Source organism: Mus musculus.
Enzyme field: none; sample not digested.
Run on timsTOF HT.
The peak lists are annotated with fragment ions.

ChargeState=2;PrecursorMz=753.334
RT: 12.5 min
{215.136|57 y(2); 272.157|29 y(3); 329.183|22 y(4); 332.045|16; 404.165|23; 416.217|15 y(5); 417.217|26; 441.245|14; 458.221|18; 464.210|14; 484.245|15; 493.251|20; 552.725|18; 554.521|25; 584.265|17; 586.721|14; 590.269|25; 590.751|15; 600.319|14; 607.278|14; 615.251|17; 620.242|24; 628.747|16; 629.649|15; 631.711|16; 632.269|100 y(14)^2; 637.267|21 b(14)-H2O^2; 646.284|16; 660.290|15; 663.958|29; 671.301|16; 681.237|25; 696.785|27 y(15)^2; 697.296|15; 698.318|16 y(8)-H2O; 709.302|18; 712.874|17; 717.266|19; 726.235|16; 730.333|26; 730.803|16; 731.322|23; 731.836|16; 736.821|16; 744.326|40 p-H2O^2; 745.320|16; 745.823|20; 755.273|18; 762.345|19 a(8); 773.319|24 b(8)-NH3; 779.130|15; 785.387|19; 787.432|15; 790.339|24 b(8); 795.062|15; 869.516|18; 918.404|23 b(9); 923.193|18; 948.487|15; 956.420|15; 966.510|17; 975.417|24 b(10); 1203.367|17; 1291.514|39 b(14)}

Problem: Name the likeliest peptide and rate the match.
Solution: LEGGKDSCQGDSGGPV [0.99]

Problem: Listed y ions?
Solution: y2, y3, y4, y5, y14 and y15.

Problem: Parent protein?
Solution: Anionic trypsin-2 (Prss2, P07146), residues 189 to 204 (not unique: other genes encoding it, 11).